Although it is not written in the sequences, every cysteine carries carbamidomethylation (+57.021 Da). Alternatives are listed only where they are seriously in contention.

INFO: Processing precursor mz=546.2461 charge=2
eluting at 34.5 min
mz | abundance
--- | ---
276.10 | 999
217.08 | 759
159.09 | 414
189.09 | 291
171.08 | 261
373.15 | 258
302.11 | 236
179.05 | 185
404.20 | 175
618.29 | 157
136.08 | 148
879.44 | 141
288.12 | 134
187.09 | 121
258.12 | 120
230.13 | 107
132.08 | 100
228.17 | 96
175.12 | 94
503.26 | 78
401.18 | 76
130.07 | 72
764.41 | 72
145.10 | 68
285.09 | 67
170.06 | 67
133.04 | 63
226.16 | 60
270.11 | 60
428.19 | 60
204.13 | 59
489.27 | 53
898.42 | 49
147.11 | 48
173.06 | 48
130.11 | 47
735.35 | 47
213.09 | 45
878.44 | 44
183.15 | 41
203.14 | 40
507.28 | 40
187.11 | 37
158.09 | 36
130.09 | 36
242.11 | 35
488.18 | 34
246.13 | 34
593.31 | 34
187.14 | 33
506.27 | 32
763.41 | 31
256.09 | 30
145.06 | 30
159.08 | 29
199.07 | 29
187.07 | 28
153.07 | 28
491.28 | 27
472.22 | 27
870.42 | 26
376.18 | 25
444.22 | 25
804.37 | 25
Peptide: TDAWDVKPC (high)
PTMs: only the fixed ones; Calculated mass: 1090.4753 Da; Error: +2.1 ppm; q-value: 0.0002; From protein: Beta-2-glycoprotein 1 (APOH, F6Z041); Residues: 337-345
Fragment assignments:
133.04	immonium C(cam)
159.08	internal-DA-CO
159.09	immonium W
179.05	y1
187.07	internal-DA
189.09	a2
199.07	b2-H2O
217.08	b2
226.16	internal-KP
228.17	internal-VK
230.13	internal-AW-CO
258.12	internal-AW
270.11	b3-H2O
276.10	y2
288.12	b3
302.11	internal-WD
373.15	internal-DAW
401.18	internal-WDV
404.20	y3
472.22	internal-AWDV
488.18	internal-DAWD
503.26	y4
618.29	y5
804.37	y6

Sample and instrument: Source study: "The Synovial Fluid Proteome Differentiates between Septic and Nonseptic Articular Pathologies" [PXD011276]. This one is from Equus caballus. Experimental condition: material: synovial fluid; health: osteochondrosis; extract: ProteoMiner low-abundance protein enrichment, on-bead tryptic digest. Enzyme: trypsin. The instrument used was Q Exactive.